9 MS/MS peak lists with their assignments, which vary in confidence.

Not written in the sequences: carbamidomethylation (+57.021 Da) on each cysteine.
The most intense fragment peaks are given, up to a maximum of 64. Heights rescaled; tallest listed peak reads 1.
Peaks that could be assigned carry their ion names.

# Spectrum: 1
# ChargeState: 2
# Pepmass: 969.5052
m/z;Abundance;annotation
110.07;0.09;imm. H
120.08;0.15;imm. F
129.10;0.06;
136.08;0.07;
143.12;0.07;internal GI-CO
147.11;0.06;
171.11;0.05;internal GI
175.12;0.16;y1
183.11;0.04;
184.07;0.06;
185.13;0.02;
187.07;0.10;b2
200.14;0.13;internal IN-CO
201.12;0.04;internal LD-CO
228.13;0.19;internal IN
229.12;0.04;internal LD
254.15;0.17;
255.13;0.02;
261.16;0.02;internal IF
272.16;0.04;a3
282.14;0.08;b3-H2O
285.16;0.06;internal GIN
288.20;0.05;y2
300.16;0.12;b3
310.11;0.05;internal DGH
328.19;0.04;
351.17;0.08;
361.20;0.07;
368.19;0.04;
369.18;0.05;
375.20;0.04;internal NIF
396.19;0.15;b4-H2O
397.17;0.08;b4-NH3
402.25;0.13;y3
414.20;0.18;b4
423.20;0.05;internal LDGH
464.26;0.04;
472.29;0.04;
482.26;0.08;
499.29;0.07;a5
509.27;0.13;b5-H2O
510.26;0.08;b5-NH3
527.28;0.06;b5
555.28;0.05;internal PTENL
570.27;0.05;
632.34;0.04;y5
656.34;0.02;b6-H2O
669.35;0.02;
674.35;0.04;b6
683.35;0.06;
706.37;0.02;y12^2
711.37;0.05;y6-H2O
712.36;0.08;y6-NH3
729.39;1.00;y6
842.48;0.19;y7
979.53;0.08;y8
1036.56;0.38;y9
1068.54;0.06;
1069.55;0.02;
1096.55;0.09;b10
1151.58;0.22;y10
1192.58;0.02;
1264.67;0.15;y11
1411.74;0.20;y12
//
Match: EGINIFLDGHIPTENLR (prob. 0.99)

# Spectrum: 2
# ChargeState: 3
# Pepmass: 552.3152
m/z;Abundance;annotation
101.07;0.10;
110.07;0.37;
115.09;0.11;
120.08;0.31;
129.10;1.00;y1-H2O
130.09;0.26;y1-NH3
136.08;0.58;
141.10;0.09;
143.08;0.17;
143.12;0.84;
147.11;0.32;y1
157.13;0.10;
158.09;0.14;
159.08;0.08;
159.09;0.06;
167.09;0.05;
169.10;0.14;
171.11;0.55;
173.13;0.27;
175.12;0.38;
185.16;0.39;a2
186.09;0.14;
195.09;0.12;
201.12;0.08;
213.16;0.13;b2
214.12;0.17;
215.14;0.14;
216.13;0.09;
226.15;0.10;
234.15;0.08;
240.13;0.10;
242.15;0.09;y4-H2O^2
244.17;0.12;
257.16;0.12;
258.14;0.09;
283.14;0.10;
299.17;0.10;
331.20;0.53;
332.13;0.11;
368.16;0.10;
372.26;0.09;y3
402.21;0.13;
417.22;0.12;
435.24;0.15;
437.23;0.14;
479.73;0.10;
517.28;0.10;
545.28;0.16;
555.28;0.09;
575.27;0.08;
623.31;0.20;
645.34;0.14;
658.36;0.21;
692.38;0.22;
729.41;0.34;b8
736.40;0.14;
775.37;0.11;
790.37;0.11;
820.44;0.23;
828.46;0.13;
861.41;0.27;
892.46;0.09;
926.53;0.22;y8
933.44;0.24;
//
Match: VLSISGTAPAKEEPKK (prob. 0.85)

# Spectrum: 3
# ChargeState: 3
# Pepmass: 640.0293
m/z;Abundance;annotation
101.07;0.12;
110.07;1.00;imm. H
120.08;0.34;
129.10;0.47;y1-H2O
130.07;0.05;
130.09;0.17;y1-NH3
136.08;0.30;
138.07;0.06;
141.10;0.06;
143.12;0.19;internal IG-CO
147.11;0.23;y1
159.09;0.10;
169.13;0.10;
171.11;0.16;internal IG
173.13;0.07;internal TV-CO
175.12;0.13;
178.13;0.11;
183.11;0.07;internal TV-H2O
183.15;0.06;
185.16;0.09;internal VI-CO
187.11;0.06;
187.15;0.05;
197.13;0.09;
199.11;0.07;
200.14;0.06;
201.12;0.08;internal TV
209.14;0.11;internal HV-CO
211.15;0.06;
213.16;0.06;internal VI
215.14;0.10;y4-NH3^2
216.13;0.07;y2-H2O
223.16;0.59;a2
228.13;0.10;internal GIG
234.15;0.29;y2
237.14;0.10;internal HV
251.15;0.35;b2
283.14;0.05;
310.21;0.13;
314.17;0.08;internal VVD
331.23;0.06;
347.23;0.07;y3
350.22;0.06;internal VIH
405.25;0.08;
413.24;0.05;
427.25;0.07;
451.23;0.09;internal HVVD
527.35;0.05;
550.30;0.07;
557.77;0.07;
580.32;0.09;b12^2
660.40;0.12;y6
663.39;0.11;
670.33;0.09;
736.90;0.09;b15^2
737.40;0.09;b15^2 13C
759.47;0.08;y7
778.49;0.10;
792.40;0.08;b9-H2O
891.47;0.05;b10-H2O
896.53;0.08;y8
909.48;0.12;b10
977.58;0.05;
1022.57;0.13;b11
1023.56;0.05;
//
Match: HIGIGSGSTVIHVVDVISK (prob. 0.99)

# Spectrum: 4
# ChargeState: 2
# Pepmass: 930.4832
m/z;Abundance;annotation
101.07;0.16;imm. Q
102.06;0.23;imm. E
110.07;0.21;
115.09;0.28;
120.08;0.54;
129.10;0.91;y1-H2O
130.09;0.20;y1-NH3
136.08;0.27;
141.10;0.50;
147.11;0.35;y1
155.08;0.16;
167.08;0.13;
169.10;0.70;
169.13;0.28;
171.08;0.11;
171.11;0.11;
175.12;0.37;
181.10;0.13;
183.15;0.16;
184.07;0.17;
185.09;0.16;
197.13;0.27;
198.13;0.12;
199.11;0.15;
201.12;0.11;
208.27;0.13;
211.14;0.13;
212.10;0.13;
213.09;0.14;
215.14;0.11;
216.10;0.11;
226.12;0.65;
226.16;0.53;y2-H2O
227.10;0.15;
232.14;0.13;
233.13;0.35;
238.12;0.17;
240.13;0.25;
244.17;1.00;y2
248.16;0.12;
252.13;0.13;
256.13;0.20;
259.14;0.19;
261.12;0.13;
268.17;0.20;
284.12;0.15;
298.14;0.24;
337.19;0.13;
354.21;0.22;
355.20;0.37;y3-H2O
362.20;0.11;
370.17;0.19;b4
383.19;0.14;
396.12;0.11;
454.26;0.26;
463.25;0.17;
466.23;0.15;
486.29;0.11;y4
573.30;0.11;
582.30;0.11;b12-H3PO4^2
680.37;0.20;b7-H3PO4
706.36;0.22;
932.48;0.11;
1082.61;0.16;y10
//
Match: SGPQKS(ph)LPDAVTIIEPK (prob. 0.85); alternatively S(ph)GPQKSLPDAVTIIEPK (prob. 0.05)

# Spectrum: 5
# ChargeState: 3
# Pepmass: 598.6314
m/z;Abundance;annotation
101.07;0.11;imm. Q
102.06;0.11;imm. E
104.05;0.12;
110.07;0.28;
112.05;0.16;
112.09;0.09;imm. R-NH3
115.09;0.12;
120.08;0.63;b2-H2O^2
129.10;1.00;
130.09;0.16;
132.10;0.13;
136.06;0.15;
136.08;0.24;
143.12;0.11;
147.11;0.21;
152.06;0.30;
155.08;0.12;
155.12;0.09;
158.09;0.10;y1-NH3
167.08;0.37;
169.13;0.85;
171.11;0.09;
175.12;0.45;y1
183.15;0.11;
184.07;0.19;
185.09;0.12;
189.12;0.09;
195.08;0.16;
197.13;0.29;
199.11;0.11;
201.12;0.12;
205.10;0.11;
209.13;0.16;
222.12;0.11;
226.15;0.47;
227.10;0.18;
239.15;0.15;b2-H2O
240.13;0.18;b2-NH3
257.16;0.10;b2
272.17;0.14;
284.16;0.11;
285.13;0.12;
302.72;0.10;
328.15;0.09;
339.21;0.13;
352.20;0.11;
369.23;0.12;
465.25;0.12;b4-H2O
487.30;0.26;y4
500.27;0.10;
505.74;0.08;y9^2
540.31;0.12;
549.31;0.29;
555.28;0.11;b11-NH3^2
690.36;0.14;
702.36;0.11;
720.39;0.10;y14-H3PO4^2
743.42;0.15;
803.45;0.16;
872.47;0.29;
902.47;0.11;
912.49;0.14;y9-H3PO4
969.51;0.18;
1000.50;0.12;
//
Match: KQPETSLPSAST(ph)PSKR (prob. 0.35); alternatively KQPETSLPS(ph)ASTPSKR (prob. 0.30); alternatively KQPETSLPSAS(ph)TPSKR (prob. 0.25)

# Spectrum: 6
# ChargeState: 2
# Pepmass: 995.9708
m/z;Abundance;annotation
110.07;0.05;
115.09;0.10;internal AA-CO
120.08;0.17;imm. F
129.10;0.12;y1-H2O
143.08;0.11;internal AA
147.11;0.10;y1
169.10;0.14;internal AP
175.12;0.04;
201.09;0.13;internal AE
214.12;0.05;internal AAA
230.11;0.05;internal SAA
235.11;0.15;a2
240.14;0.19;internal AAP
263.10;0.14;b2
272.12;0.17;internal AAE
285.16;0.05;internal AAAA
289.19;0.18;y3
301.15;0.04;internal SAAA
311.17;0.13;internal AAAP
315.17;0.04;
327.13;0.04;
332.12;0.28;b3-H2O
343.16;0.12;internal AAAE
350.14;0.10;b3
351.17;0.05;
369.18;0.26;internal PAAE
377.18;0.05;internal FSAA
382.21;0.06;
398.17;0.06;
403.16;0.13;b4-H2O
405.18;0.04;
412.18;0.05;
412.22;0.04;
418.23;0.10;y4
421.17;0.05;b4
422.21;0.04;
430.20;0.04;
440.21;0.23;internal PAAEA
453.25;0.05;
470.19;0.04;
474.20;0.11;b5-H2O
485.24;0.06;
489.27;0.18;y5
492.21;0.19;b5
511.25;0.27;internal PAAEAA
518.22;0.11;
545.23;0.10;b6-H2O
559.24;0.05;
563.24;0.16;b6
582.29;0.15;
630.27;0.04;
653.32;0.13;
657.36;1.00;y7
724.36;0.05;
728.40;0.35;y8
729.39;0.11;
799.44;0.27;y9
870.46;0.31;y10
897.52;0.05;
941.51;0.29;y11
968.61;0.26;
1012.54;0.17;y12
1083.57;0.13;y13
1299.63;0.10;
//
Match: DFSAAAESEAAAAAAPAAEAAK (prob. 0.99)

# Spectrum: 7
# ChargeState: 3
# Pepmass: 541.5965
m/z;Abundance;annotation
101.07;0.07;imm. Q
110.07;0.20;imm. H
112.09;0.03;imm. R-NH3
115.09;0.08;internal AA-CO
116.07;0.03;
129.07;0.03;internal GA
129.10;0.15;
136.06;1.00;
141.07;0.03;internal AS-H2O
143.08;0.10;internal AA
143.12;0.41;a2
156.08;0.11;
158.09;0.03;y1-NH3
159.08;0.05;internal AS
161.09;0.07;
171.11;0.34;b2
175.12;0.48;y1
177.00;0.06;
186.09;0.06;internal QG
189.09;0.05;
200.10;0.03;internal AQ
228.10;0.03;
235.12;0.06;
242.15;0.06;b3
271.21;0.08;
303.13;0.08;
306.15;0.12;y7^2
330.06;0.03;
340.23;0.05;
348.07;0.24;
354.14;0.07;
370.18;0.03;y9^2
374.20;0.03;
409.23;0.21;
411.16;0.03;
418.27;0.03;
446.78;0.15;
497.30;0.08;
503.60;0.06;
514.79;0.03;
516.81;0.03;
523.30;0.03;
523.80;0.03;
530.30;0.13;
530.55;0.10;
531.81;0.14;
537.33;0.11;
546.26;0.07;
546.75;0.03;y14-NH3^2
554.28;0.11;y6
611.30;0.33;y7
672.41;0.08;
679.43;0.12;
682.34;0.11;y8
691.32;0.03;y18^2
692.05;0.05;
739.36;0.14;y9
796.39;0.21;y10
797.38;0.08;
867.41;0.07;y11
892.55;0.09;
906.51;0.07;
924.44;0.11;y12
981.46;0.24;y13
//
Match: VAASGGAQGGAGGAGGGGHAR (prob. 0.99)

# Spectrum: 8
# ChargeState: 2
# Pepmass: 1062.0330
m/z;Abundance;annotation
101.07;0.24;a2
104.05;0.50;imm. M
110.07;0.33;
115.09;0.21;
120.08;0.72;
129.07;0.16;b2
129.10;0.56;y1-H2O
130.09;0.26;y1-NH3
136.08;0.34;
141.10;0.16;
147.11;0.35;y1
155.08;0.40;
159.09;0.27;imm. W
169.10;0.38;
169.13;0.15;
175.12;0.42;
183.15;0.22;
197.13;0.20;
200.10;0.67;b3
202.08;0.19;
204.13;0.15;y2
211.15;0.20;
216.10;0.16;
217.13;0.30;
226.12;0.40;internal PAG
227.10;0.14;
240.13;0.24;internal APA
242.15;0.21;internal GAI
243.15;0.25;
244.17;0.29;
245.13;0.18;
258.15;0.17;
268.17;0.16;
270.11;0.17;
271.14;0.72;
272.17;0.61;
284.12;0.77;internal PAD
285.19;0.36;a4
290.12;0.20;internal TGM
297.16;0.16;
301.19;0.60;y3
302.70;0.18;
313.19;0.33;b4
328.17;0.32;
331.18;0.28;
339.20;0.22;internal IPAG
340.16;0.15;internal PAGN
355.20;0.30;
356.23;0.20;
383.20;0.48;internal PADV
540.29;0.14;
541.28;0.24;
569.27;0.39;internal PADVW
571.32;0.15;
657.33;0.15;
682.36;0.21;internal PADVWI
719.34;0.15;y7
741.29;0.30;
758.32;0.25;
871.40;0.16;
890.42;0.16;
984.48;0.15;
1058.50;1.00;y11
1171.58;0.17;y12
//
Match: AGAIAPADVWIPAGNTGMEPGK (prob. 0.90)

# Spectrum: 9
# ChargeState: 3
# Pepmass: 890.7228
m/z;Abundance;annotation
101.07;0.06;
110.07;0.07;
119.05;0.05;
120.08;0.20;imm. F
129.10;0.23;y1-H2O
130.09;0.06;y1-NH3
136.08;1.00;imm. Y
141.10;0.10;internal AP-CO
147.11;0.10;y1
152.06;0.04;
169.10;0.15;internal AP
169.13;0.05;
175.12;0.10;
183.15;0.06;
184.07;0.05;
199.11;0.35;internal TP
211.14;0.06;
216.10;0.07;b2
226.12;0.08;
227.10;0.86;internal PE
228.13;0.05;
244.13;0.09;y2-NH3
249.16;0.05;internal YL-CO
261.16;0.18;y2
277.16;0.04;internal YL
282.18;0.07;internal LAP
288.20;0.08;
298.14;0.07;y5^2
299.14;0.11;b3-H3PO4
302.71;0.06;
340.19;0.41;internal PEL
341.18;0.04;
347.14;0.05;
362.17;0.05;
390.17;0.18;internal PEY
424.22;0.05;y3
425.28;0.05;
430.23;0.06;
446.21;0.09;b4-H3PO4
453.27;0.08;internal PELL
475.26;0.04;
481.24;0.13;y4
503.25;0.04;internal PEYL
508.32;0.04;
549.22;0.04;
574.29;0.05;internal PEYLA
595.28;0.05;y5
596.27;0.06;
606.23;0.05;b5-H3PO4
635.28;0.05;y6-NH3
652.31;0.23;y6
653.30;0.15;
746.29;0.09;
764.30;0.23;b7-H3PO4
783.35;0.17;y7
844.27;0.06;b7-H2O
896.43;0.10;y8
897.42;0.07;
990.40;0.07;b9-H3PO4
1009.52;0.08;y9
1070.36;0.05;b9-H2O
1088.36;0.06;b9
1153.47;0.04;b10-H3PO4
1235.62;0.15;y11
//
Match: TNT(ph)FCGTPEYLAPELLMGNGYNK (prob. 0.45); alternatively TNTFCGT(ph)PEYLAPELLMGNGYNK (prob. 0.45); alternatively T(ph)NTFCGTPEYLAPELLMGNGYNK (prob. 0.05)

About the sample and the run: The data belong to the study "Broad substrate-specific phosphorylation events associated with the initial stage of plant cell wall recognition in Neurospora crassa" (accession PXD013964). Source species: Neurospora crassa. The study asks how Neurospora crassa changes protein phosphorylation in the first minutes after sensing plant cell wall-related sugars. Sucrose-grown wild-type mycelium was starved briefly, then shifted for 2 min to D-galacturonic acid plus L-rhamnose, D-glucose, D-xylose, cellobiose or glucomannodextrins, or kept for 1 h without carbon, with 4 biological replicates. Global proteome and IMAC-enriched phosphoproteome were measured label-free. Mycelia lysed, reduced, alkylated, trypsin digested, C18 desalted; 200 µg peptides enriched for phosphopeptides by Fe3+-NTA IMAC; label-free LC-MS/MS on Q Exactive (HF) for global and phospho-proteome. The sample was digested using trypsin.